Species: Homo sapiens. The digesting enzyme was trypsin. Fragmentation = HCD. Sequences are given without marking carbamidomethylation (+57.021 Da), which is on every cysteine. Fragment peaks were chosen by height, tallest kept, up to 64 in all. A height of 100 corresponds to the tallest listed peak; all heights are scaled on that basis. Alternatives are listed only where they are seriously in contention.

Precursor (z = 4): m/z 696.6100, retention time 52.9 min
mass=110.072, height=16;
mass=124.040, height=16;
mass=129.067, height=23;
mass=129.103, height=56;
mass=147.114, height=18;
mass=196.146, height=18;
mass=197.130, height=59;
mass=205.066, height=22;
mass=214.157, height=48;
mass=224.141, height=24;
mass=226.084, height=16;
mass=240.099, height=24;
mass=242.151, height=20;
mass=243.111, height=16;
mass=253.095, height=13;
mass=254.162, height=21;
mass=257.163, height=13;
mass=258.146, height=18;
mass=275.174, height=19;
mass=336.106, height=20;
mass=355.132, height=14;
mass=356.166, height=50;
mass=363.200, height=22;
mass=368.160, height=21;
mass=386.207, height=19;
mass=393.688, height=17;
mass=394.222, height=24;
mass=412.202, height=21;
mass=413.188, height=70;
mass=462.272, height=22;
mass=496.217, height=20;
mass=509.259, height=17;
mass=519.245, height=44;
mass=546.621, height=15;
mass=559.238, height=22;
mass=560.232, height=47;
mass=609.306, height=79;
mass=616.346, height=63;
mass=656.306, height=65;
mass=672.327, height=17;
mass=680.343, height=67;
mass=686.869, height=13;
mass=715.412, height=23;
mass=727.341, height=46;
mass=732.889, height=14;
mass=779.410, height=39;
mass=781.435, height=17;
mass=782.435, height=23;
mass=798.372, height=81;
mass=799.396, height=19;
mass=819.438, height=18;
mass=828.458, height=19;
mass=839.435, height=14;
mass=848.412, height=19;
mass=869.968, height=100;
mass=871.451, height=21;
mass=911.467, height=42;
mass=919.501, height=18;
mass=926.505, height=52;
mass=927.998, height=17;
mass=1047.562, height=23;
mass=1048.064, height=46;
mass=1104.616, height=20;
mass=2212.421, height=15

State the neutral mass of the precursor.
2782.411 Da, obtained as 4 × (m/z − 1.00728).

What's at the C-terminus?
K, lysine.

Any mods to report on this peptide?
Yes, namely oxidation on M5.

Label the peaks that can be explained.
- y1, 147.114
- y2, 275.174
- y4, 519.245
- y5, 656.306
- y6, 727.341
- y7, 798.372
- y8, 911.467
- y14++, 819.438
- y15++, 869.968
- y16++, 926.505
- y18++, 1047.562
- b2, 242.151
- y1-H2O, 129.103
- y2-H2O, 257.163
- y2-NH3, 258.146
- y3-H2O, 386.207
- b2-H2O, 224.141
- b3-NH3, 356.166
- b4-H2O, 412.202
- b4-NH3, 413.188
- b5-H2O, 559.238
- b5-NH3, 560.232
- b6-H2O, 672.327
- b15-H2O++, 871.451
- b16-H2O++, 927.998
- a2, 214.157
- GM[+15.9949] internal, 205.066
- NQ internal, 243.111
- HD internal, 253.095
- MGM[+15.9949] internal, 336.106
- Imm-H, 110.072
- y18++ iso1, 1048.064

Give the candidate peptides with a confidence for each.
QLMGM[+15.9949]INQLTSLREQLLAAHDEQK [0.98]

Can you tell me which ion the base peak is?
The peak at m/z 869.968 is assigned to y15++, which represents the last 15 residues (TSLREQLLAAHDEQK), charge 2+.